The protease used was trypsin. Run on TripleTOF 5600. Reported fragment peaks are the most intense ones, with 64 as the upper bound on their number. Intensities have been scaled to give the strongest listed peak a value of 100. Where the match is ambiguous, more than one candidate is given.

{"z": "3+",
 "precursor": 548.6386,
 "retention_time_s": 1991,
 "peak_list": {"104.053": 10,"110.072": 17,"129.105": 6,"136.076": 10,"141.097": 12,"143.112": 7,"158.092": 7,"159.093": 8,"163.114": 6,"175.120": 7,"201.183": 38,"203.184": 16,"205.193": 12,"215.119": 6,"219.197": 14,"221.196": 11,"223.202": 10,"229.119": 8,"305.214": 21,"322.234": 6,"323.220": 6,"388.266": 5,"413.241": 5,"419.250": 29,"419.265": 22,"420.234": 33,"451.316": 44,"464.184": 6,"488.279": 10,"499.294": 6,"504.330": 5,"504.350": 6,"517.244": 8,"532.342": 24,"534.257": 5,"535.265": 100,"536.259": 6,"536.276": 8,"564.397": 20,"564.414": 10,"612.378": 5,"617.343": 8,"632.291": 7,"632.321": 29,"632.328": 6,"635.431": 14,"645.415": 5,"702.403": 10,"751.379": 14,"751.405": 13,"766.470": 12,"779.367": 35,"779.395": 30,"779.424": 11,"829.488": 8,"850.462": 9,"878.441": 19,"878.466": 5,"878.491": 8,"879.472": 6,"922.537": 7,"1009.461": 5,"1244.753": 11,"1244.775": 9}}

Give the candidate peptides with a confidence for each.
[iTRAQ8plex]-DDPFVMALK[iTRAQ8plex], 99%

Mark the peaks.
mz,ion
535.27,b2
451.32,y1
420.23,b1
779.40,b4
632.32,b3
305.21,intact tag
564.40,y2
635.43,y3
751.38,a4
766.47,y4
104.05,immonium M
850.46,a5
517.24,b2-H2O
536.28,b2 13C
536.26,b2 13C
1009.46,b6
878.47,b5

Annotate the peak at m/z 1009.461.
The peak at m/z 1009.461 is b6: the first 6 residues (DDPFVM), charge 1+.